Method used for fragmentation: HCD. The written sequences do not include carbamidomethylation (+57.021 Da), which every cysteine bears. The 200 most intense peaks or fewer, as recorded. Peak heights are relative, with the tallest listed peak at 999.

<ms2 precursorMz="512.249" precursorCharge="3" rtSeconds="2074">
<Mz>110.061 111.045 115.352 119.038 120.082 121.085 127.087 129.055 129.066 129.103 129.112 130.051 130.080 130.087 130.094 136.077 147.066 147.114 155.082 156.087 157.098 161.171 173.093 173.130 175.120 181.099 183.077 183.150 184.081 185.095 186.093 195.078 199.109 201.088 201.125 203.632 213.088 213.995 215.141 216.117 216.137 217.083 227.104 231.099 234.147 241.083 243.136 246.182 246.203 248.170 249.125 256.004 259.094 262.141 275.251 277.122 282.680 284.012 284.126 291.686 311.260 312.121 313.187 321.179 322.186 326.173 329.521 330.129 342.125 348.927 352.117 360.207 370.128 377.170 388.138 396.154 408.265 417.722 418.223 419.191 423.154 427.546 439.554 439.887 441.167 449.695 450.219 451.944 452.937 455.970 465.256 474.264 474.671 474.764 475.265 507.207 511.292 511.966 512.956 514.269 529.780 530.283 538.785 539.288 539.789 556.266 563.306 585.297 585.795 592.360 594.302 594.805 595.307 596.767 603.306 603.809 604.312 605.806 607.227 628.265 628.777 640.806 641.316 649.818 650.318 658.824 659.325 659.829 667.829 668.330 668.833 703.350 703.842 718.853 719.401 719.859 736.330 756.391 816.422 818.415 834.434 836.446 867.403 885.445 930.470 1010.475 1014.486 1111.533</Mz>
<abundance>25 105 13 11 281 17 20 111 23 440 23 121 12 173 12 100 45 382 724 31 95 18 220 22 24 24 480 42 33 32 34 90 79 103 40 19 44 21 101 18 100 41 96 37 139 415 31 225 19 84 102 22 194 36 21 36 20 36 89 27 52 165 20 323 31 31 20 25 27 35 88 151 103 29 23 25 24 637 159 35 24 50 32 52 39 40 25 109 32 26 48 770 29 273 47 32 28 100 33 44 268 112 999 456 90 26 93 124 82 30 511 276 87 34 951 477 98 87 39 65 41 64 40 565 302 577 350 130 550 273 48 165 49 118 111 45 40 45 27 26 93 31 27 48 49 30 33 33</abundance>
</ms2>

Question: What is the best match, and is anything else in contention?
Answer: EAEEEIDRLESSK (0.99)

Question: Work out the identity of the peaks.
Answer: 129.103 (y1-H2O), 130.087 (y1-NH3), 147.114 (y1), 173.093 (a2), 183.077 (b2-H2O), 184.081 (b2-H2O isotope), 201.088 (b2), 215.141 (int EI-CO), 216.137 (y2-H2O), 217.083 (int ES), 231.099 (int EE-CO), 234.147 (y2), 241.083 (int EE-H2O), 243.136 (int EI), 259.094 (int EE), 312.121 (b3-H2O), 321.179 (y3), 330.129 (b3), 360.207 (y6^2+), 370.128 (int EEE-H2O), 388.138 (int EEE), 417.722 (y7^2+), 418.223 (y7^2+ isotope), 441.167 (b4-H2O), 450.219 (y4), 465.256 (y8-H2O^2+), 474.264 (y8^2+), 474.764 (y8^2+ isotope), 475.265 (y8^2+ 2nd isotope), 514.269 (int EIDR), 529.780 (y9-H2O^2+), 530.283 (y9-H2O^2+ isotope), 538.785 (y9^2+), 539.288 (y9^2+ isotope), 539.789 (y9^2+ 2nd isotope), 563.306 (y5), 594.302 (y10-H2O^2+), 594.805 (y10-H2O^2+ isotope), 595.307 (y10-H2O^2+ 2nd isotope), 603.306 (y10^2+), 603.809 (y10^2+ isotope), 604.312 (y10^2+ 2nd isotope), 658.824 (y11-H2O^2+), 659.325 (y11-H2O^2+ isotope), 659.829 (y11-H2O^2+ 2nd isotope), 667.829 (y11^2+), 668.330 (y11^2+ isotope), 668.833 (y11^2+ 2nd isotope), 703.350 (y12^2+), 816.422 (y7-H2O), 834.434 (y7)